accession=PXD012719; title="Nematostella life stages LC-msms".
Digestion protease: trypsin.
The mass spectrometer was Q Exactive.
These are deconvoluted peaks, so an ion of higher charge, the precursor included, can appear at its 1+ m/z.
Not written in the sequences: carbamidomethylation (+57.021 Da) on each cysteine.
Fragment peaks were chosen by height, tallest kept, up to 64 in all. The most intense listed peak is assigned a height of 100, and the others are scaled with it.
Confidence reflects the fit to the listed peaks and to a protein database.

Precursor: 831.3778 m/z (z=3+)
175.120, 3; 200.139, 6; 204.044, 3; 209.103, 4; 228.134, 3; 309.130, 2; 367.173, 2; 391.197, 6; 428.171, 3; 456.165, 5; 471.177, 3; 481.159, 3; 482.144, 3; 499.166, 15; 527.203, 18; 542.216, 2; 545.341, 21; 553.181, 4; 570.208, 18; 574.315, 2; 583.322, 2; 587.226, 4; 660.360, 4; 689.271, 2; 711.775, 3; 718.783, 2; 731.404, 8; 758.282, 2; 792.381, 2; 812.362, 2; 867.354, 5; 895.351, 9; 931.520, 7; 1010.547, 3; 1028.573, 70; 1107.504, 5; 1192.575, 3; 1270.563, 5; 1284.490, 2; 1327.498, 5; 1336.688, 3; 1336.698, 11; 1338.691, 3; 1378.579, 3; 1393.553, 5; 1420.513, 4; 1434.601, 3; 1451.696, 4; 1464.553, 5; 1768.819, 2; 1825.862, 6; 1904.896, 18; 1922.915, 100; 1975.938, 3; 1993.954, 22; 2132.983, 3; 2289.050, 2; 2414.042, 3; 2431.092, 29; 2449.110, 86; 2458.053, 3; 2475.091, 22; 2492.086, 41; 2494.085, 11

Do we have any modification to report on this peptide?
Yes. Mods: carbamylation on the N-terminus.

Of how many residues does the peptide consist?
Residue count: 23.

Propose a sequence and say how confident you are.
{"(+43.01)-CGTHAPGWMDGNHPTVADGIVTR": "very likely"}

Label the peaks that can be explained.
175.120 [y1], 545.341 [y5], 731.404 [y7], 931.520 [y9], 1028.573 [y10], 583.322 [y11++], 1336.698 [y13], 1825.862 [y17], 1922.915 [y18], 1993.954 [y19], 204.044 [b1], 570.208 [b5], 1327.498 [b12], 1464.553 [b13], 574.315 [y11-H2O++], 1904.896 [y18-H2O], 1975.938 [y19-H2O], 481.159 [b4-H2O], 542.216 [a5], 209.103 [internal-HA], 309.130 [internal-GNH], 367.173 [internal-GTHA], 587.226 [internal-PGWMD]

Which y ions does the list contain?
y1, y5, y7, y9, y10, y11, y13, y17, y18 and y19.

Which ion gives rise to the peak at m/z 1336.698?
Identity of m/z 1336.698: y13 - the last 13 residues (GNHPTVADGIVTR), charge 1+.

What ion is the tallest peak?
m/z 1922.915 = y18; the last 18 residues (PGWMDGNHPTVADGIVTR), charge 1+.